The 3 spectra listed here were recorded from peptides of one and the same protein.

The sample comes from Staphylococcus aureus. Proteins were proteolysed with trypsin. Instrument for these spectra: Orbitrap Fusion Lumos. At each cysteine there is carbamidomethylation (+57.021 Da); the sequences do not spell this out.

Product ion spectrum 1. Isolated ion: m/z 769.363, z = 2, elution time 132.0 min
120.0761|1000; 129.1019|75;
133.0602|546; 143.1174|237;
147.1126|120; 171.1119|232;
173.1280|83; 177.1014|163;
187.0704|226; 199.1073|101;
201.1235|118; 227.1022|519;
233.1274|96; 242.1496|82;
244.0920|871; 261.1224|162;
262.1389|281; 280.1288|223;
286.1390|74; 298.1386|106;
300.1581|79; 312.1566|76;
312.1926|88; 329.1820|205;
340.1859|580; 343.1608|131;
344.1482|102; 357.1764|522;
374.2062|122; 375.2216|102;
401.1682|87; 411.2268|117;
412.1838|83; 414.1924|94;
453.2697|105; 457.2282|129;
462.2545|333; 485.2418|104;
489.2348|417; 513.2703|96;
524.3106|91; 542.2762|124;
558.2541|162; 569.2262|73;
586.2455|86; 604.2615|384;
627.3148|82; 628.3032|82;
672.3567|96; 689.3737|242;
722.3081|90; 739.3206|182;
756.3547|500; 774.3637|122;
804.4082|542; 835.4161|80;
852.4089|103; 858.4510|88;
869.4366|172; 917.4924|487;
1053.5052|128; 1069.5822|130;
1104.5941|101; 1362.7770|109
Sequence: DAGLQPYLDDLGFN (almost certain)
Peak identities: 244.0920 b3; 133.0602 y1; 357.1764 b4; 489.2348 int. PYLD; 604.2615 int. PYLDD; 187.0704 b2; 280.1288 y2; 329.1820 a4; 457.2282 int. LDDL; 1053.5052 y9; 374.2062 int. PYL; 485.2418 b5; 858.4510 b8; 401.1682 int. DDLG; 242.1496 int. AGL; 286.1390 int. DLG

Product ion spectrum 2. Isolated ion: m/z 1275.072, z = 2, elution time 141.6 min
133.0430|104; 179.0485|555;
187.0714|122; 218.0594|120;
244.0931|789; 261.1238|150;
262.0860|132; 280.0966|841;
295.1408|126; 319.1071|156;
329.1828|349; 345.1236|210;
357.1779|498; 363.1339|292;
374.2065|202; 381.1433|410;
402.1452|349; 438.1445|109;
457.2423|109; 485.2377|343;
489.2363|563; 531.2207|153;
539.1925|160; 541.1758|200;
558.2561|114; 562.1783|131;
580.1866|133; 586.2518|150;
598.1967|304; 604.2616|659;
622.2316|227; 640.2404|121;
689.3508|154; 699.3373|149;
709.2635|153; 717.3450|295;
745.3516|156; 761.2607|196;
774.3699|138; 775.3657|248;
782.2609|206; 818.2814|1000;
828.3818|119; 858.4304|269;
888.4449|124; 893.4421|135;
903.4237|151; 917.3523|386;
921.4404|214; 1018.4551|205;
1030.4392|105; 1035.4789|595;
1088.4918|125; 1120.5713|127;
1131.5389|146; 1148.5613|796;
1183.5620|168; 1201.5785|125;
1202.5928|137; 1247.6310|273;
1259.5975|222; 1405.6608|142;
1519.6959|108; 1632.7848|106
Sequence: DAGLQPYLDDLGFNLVGYGCTTC (almost certain)
Peak identities: 818.2814 y7; 280.0966 y2; 244.0931 b3; 604.2616 int. PYLDD; 489.2363 int. PYLD; 179.0485 y1; 357.1779 b4; 381.1433 y3; 917.3523 y8; 329.1828 a4; 485.2377 b5; 598.1967 y5; 717.3450 int. PYLDDL; 363.1339 y3-H2O; 858.4304 b8; 374.2065 int. PYL; 541.1758 y4; 761.2607 y6; 1183.5620 b11-H2O; 745.3516 b7; 319.1071 int. GCT; 261.1238 int. PY; 1405.6608 b13; 580.1866 y5-H2O; 262.0860 y2-H2O; 1088.4918 b10; 1201.5785 b11; 187.0714 b2; 218.0594 int. GC; 457.2423 a5; 438.1445 int. GYGC; 1519.6959 b14; 1632.7848 b15; 1030.4392 y9; 133.0430 immonium C(cam)

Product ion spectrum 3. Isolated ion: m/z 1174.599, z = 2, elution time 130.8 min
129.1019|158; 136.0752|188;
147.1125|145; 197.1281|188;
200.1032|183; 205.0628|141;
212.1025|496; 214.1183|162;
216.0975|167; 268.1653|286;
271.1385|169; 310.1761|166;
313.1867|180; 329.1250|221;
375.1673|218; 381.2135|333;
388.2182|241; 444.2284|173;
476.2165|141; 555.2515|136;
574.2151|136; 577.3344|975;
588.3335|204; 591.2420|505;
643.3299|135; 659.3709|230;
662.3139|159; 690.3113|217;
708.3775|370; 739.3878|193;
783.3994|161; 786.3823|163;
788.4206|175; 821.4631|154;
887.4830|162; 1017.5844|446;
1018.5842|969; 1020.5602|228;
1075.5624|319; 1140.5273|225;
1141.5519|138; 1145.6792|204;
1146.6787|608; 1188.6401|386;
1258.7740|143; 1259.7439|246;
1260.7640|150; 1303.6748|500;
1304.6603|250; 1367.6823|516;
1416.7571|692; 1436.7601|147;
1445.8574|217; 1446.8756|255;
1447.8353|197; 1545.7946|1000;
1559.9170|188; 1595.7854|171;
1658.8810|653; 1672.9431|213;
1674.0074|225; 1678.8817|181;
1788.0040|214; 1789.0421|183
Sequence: PNYTDVIELDLSTVEASLSGPK (almost certain)
Peak identities: 1545.7946 y15; 1416.7571 y14; 1658.8810 y16; 591.2420 b5; 1303.6748 y13; 212.1025 b2; 1188.6401 y12; 1075.5624 y11; 388.2182 y4; 659.3709 y7; 375.1673 b3; 690.3113 b6; 588.3335 y6; 136.0752 immonium Y; 788.4206 y8; 887.4830 y9; 662.3139 a6; 129.1019 y1-H2O; 147.1125 y1; 476.2165 b4; 574.2151 b5-NH3; 643.3299 y13-H2O^2

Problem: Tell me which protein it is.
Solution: Aconitate hydratase A (acnA, P63433).

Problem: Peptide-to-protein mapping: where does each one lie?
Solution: PNYTDVIELDLSTVEASLSGPK (358-379), DAGLQPYLDDLGFN (490-503), DAGLQPYLDDLGFNLVGYGCTTC (490-512).

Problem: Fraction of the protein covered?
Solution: The peptides include 45 of the 901 residues of the protein (5%).